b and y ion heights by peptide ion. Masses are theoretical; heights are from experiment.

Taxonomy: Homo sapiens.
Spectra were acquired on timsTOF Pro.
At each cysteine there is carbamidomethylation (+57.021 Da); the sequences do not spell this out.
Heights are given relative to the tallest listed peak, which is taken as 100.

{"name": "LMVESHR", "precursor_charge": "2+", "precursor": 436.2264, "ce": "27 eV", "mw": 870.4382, "peakList": {"312.178": [43, "y2"],"399.210": [33, "y3"],"528.253": [58, "y4"],"560.275": [18, "b5"],"627.321": [100, "y5"],"758.361": [41, "y6"]}}

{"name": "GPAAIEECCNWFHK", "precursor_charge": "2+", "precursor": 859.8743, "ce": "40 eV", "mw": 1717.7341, "peakList": {"297.156": [77, "b4"],"410.240": [69, "b5"],"668.325": [100, "b7"],"731.362": [34, "y5"],"891.393": [31, "y6"],"1051.424": [49, "y7"],"1180.466": [78, "y8"],"1309.509": [29, "y9"]}}

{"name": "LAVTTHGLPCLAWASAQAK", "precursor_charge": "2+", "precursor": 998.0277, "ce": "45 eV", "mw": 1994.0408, "peakList": {"417.246": [52, "y4"],"504.278": [62, "y5"],"623.351": [52, "b6"],"680.373": [44, "b7"],"793.457": [37, "b8"],"832.431": [77, "y8"],"945.515": [100, "y9"],"1202.599": [64, "y11"],"1491.778": [15, "b14"],"1509.763": [71, "y14"]}}

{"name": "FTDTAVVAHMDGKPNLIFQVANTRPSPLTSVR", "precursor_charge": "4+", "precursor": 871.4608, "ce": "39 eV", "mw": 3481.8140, "peakList": {"361.219": [51, "y3"],"364.150": [48, "b3"],"465.198": [41, "b4"],"536.235": [78, "b5"],"635.304": [36, "b6"],"687.330": [50, "b13²⁺"],"763.426": [45, "y14²⁺"],"805.409": [71, "b8"],"836.960": [67, "y15²⁺"],"856.489": [94, "y8"],"893.502": [100, "y16²⁺"],"1007.066": [57, "y18²⁺"],"1055.592": [77, "y19²⁺"],"1188.535": [45, "b11"],"1271.184": [92, "y23²⁺"],"1373.652": [45, "b13"]}}

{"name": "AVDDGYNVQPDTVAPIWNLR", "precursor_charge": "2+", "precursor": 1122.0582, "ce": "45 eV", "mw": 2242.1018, "peakList": {"402.246": [57, "y3"],"588.325": [53, "y4"],"621.251": [43, "b6"],"735.294": [100, "b7"],"798.462": [16, "y6"],"834.363": [56, "b8"],"869.499": [41, "y7"],"962.421": [87, "b9"],"1059.474": [45, "b10"],"1069.615": [45, "y9"],"1174.501": [39, "b11"],"1281.695": [60, "y11"],"1409.754": [6, "y12"],"1445.654": [41, "b14"]}}

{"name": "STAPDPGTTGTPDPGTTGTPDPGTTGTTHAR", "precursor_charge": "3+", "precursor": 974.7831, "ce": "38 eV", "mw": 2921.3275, "peakList": {"357.177": [48, "b4"],"499.754": [24, "y10²⁺"],"605.794": [100, "y12²⁺"],"656.318": [53, "y13²⁺"],"727.326": [35, "b8"],"785.876": [47, "y16²⁺"],"862.914": [50, "y18²⁺"],"968.953": [48, "y20²⁺"],"1019.477": [43, "y21²⁺"],"1047.988": [46, "y22²⁺"],"1177.546": [49, "y25²⁺"],"1210.581": [25, "y12"],"1226.073": [41, "y26²⁺"],"1295.575": [16, "b14"],"1352.596": [15, "b15"],"1367.631": [41, "y29²⁺"]}}

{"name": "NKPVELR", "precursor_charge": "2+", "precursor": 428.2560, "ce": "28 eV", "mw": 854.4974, "peakList": {"243.145": [14, "b2"],"288.203": [16, "y2"],"417.246": [8, "y3"],"516.314": [18, "y4"],"613.367": [100, "y5"],"741.462": [5, "y6"]}}

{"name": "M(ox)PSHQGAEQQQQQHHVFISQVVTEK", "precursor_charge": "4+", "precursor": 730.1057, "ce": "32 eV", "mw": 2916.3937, "peakList": {"276.155": [70, "y2"],"377.203": [32, "y3"],"395.719": [63, "y7²⁺"],"469.186": [55, "b4"],"476.271": [81, "y4"],"491.706": [38, "b9²⁺"],"555.735": [57, "b10²⁺"],"575.329": [49, "y10²⁺"],"575.340": [29, "y5"],"597.245": [75, "b5"],"619.765": [85, "b11²⁺"],"725.304": [53, "b7"],"790.430": [33, "y7"],"903.515": [12, "y8"],"904.476": [100, "y15²⁺"],"968.505": [53, "y16²⁺"],"982.405": [35, "b9"],"1050.583": [54, "y9"],"1097.056": [54, "y18²⁺"],"1161.085": [97, "y20²⁺"],"1221.572": [46, "b21²⁺"],"1423.769": [47, "y12"]}}

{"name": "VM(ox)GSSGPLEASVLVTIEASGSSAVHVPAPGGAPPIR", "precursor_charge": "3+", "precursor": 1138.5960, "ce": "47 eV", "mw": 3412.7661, "peakList": {"304.133": [35, "b3"],"482.309": [100, "y4"],"584.833": [42, "y12²⁺"],"745.355": [90, "b8"],"764.441": [28, "y8"],"932.531": [48, "y10"],"945.435": [30, "b10"],"1031.600": [25, "y11"],"1032.467": [36, "b11"],"1036.050": [60, "y22²⁺"],"1085.584": [65, "y23²⁺"],"1142.126": [84, "y24²⁺"],"1168.659": [28, "y12"],"1191.661": [60, "y25²⁺"],"1343.688": [36, "b14"],"1440.285": [24, "y30²⁺"],"1557.819": [45, "b16"]}}

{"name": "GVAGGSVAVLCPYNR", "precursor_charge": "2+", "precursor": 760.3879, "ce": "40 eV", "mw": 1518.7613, "peakList": {"285.156": [23, "b4"],"289.162": [17, "y2"],"342.177": [14, "b5"],"429.209": [28, "b6"],"528.278": [13, "b7"],"549.278": [30, "y4"],"599.315": [32, "b8"],"698.383": [34, "b9"],"709.309": [88, "y5"],"811.467": [16, "b10"],"822.393": [81, "y6"],"921.461": [53, "y7"],"992.498": [100, "y8"],"1091.567": [23, "y9"],"1178.599": [27, "y10"],"1231.614": [16, "b13"],"1235.620": [21, "y11"],"1292.642": [15, "y12"],"1345.657": [8, "b14"],"1363.679": [12, "y13"]}}

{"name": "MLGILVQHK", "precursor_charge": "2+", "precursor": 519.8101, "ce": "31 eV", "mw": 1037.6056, "peakList": {"245.132": [9, "b2"],"284.172": [5, "y2"],"302.153": [73, "b3"],"412.230": [41, "y3"],"415.237": [25, "b4"],"511.299": [32, "y4"],"624.383": [28, "y5"],"737.467": [43, "y6"],"794.488": [100, "y7"],"907.572": [23, "y8"]}}

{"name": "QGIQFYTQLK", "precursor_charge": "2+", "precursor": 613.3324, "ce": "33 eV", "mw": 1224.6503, "peakList": {"260.197": [47, "y2"],"299.171": [21, "b3"],"388.255": [54, "y3"],"489.303": [85, "y4"],"574.298": [52, "b5"],"652.366": [61, "y5"],"799.435": [100, "y6"],"838.409": [91, "b7"],"927.493": [71, "y7"],"1040.578": [5, "y8"],"1097.599": [51, "y9"]}}

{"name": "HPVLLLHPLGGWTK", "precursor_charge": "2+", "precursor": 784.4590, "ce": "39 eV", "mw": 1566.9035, "peakList": {"235.119": [89, "b2"],"334.187": [53, "b3"],"447.271": [46, "b4"],"491.261": [66, "y4"],"548.283": [88, "y5"],"560.355": [85, "b5"],"673.440": [100, "b6"],"758.420": [56, "y7"],"810.498": [25, "b7"],"895.478": [67, "y8"],"1008.562": [44, "y9"],"1121.647": [49, "y10"],"1134.678": [59, "b11"],"1234.731": [84, "y11"],"1333.799": [68, "y12"],"1430.852": [32, "y13"]}}

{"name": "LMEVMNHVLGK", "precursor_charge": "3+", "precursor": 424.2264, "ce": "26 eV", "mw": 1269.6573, "peakList": {"204.134": [74, "y2"],"245.132": [48, "b2"],"317.218": [69, "y3"],"334.198": [87, "y6²⁺"],"374.174": [45, "b3"],"399.718": [100, "y7²⁺"],"416.287": [35, "y4"],"449.252": [54, "y8²⁺"],"553.346": [26, "y5"],"579.294": [65, "y10²⁺"],"667.389": [24, "y6"],"798.429": [74, "y7"],"897.497": [41, "y8"],"954.454": [5, "b8"],"1026.540": [49, "y9"]}}